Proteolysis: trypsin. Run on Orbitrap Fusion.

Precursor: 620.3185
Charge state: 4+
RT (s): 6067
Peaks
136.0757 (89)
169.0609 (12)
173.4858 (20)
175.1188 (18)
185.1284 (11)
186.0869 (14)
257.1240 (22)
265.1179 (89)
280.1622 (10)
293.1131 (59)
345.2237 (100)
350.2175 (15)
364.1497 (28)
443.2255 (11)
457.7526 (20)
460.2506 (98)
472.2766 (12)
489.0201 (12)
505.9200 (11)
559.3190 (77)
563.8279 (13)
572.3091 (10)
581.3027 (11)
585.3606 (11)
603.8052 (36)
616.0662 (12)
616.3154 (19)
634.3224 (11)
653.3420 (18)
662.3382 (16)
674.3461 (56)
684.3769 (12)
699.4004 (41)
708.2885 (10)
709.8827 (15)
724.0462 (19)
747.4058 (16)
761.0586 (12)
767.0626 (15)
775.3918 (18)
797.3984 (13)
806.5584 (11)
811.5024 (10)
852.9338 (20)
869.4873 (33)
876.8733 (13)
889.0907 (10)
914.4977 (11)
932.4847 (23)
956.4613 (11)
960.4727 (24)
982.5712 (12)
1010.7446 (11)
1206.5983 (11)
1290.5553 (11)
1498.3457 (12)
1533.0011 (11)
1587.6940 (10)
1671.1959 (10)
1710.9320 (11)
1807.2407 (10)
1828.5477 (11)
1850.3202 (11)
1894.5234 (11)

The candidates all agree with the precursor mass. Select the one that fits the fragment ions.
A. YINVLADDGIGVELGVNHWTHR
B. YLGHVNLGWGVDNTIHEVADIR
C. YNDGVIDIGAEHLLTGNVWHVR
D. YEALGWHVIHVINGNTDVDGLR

D fits best. Matching b and y ions: 2 for A, 1 for B, 1 for C and 15 for D.

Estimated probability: 0.99
Annotated peaks: imm(Y) at 136.0757, y1 at 175.1188, int AL at 185.1284, a2 at 265.1179, y5^2 at 280.1622, b2 at 293.1131, y3 at 345.2237, int HVI at 350.2175, b3 at 364.1497, y4-NH3 at 443.2255, y4 at 460.2506, y5 at 559.3190, b10^2 at 603.8052, prec-NH3^4 at 616.0662, prec-NH3^4 M+1 at 616.3154, b11^2 at 653.3420, y6 at 674.3461, b12^2 at 709.8827, y7 at 775.3918, b8 at 956.4613, b17^2 at 960.4727, b10 at 1206.5983